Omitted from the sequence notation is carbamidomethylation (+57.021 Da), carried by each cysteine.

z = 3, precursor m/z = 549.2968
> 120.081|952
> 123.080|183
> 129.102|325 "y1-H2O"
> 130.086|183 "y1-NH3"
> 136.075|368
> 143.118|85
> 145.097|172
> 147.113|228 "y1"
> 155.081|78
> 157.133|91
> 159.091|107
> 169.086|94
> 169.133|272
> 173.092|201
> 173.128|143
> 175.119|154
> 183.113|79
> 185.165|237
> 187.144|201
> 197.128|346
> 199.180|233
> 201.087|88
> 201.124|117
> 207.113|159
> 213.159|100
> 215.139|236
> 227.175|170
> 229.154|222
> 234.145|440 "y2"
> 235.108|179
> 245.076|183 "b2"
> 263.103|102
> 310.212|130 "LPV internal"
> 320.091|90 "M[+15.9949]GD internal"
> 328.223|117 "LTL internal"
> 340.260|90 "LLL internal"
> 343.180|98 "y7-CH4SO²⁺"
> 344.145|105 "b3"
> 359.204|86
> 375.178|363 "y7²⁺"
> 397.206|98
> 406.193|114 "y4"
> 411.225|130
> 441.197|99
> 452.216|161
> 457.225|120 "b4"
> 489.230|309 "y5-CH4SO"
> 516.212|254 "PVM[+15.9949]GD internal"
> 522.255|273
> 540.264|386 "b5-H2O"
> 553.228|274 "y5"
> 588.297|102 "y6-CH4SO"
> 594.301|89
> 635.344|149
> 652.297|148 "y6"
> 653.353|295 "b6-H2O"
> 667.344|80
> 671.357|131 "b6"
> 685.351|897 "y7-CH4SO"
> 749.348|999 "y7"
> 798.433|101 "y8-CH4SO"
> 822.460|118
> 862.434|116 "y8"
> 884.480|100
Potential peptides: {"EDVLTLLLPVM[+15.9949]GDSK": 0.99}
PTMs: oxidation on M11
Calculated mass: 1644.8644 Da
Error: +2.5 ppm
Explained intensity: 49%
Backbone bonds with an ion: 11 of 14
Source protein: 26S proteasome non-ATPase regulatory subunit 2 (Psmd2, Q8VDM4)
Protein positions: 495-509
Organism: Mus musculus
Neutral mass: 1644.869 Da

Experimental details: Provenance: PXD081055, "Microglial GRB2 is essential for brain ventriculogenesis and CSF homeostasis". The sample was prepared from Mus musculus. Digestion enzyme: trypsin. How were the spectra acquired? On Q Exactive Plus, using HCD.